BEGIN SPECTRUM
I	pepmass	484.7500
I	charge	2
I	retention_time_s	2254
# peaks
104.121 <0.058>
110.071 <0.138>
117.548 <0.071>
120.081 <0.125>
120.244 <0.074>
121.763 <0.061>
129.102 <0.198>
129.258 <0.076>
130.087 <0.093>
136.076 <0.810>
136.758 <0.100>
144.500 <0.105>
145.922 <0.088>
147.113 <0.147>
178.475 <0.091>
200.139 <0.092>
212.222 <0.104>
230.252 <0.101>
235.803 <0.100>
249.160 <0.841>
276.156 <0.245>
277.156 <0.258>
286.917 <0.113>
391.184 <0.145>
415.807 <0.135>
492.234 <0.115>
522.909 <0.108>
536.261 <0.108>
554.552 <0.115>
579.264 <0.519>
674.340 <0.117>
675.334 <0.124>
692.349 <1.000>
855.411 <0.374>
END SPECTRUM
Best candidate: IYLSTDEK, probability 99%
Formula: C43H69N9O16 | Monoisotopic mass: 967.4862 Da | Share of listed intensity explained: 72% | Source protein: Uncharacterized protein (PBANKA_0307100, A0A509AH36) | Protein positions: 1677-1684 | Stretches of unproven order: none
Matched peaks: y1+ (147.113); y2+ (276.156); y3+ (391.184); y4+ (492.234); y5+ (579.264); y6+ (692.349); y7+ (855.411); b2+ (277.156); y1-H2O+ (129.102); y1-NH3+ (130.087); y6-H2O+ (674.340); b6-H2O+ (675.334); a2+ (249.160); imm Y (136.076)

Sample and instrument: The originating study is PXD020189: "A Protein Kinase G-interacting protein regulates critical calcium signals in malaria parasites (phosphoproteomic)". The sample originates from Plasmodium berghei ANKA. Proteins separated by SDS-PAGE, 180-220 kDa band excised, in-gel trypsin digestion, TiO2 then Fe-NTA phosphopeptide enrichment; nanoLC C18 90 min gradient, Orbitrap Fusion Lumos DDA with HCD. Experimental condition: strain: ANKA. Cleavage enzyme: trypsin. Analysis was carried out on Orbitrap Fusion Lumos.